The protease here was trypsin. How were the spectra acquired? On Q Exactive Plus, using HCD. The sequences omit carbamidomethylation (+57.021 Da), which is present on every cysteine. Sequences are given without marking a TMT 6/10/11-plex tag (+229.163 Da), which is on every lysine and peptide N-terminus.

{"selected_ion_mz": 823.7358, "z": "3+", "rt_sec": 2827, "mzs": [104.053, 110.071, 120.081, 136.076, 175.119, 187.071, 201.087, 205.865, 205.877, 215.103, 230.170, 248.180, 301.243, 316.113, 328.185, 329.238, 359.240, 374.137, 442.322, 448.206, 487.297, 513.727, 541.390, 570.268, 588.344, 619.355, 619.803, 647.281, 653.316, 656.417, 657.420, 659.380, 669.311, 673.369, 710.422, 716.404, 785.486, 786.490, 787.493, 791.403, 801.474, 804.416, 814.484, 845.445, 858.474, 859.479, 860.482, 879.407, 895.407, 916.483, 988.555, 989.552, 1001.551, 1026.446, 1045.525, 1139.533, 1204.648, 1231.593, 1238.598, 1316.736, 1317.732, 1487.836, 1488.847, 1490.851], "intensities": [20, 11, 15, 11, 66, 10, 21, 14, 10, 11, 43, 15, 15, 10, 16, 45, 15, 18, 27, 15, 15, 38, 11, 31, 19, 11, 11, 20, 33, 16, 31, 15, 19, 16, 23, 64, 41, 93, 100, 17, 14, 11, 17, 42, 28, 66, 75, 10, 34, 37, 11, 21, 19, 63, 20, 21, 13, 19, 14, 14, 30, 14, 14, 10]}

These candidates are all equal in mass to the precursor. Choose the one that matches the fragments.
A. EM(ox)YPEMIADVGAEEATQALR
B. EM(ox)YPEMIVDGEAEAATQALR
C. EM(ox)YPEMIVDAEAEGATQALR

C
In terms of matched b and y ions, the counts are 10 for A, 12 for B and 15 for C.

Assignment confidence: probable
Ion assignments: 175.119 y1, 716.404 y7, 1026.446 b6, 230.170 intact tag, 845.445 y8, 916.483 y9, 895.407 b5, 1139.533 b7, 1045.525 y10, 104.053 Imm-M, 588.344 y5, 1231.593 y12, 669.311 b3, 328.185 IVD internal, 359.240 y3, 659.380 y6, 487.297 y4, 1238.598 b8, 136.076 Imm-Y, 316.113 DAE internal